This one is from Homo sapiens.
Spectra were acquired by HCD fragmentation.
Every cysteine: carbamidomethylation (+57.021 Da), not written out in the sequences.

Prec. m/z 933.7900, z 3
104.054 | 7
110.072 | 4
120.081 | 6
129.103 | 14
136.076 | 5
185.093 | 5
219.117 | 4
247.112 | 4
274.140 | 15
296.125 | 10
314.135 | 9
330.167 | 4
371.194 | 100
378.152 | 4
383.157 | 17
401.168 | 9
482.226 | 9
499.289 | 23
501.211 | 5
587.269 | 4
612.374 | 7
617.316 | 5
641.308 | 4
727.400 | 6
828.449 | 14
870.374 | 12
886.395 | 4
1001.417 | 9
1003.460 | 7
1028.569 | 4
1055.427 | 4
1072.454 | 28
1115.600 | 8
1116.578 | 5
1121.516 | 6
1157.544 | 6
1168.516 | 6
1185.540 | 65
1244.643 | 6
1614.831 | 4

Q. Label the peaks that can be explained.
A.
274.140: y3
371.194: y4
499.289: y5
612.374: y6
727.400: y7
828.449: y8
1028.569: y10
1115.600: y11
1614.831: y16
641.308: b5
870.374: b7
1001.417: b8
501.211: b8(2+)
1072.454: b9
1185.540: b10
1055.427: b9-NH3
1168.516: b10-NH3
1157.544: a10
185.093: PS internal
296.125: PSE-H2O internal
314.135: PSE internal
330.167: LTD internal
401.168: PSES internal
587.269: PSESVS internal
104.054: immonium M
110.072: immonium H
120.081: immonium F

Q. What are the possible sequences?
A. HNLFEDNMALPSESVSSLTDLKPPTG [0.99]

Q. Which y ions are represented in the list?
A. y3, y4, y5, y6, y7, y8, y10, y11 and y16.

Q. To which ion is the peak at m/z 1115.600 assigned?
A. m/z 1115.600 corresponds to y11, i.e. the last 11 residues (SSLTDLKPPTG), charge 1+.

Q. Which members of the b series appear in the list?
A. b5, b7, b8, b9 and b10.